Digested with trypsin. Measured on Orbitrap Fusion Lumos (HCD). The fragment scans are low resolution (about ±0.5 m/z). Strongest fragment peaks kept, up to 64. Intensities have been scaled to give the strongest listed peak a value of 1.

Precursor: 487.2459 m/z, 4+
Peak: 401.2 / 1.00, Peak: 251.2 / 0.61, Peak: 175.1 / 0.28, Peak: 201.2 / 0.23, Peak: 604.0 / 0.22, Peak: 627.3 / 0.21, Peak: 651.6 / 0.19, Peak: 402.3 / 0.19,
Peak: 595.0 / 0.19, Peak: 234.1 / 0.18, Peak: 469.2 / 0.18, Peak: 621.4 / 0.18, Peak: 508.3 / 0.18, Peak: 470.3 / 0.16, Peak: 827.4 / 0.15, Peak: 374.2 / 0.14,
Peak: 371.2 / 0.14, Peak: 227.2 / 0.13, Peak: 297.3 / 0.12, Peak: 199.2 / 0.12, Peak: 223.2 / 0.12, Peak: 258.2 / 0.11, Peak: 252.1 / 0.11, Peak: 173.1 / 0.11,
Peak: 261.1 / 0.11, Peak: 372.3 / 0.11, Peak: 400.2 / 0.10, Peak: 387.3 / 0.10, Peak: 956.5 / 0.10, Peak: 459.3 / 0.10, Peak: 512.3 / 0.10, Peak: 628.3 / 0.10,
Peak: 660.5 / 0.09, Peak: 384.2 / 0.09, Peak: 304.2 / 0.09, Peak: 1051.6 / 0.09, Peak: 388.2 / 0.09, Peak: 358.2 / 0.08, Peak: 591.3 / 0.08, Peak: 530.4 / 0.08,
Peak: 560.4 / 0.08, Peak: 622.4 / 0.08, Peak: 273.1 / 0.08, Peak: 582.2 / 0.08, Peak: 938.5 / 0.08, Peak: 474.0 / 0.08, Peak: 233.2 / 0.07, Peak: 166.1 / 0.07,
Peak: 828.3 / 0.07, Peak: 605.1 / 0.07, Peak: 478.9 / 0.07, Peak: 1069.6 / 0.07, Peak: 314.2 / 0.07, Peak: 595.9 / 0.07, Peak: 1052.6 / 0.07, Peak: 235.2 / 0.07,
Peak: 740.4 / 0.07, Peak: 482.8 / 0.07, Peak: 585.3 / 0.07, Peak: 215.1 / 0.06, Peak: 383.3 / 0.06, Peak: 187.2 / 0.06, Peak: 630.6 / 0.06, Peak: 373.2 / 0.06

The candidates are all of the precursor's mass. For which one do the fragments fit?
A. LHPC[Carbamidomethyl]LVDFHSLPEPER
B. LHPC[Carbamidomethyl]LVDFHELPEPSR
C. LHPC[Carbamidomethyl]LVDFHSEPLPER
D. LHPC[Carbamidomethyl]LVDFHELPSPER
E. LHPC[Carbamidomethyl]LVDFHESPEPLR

A - LHPC[Carbamidomethyl]LVDFHSLPEPER. b and y ions that find a matching peak: 19 for A, 12 for B, 15 for C, 14 for D and 10 for E.

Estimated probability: 0.99
Fragment annotation: y3 401.2, b2 251.2, y1 175.1, y3(2+) 201.2, b10(2+) 604.0, y5 627.3, b11-H2O(2+) 651.6, y3 13C 402.3, b10-H2O(2+) 595.0, b5 621.4, b4 508.3, y7 827.4, b9(3+) 374.2, y9(3+) or y6(2+) 371.2, a2 223.2, y4-H2O 512.3, y5 13C 628.3, b11(2+) 660.5, y3-NH3 384.2, y2 304.2, y4 530.4, b9(2+) 560.4, b5 13C 622.4, b2-H2O 233.2, y7 13C 828.3, y5(2+) 314.2, y6 740.4, y3-H2O 383.3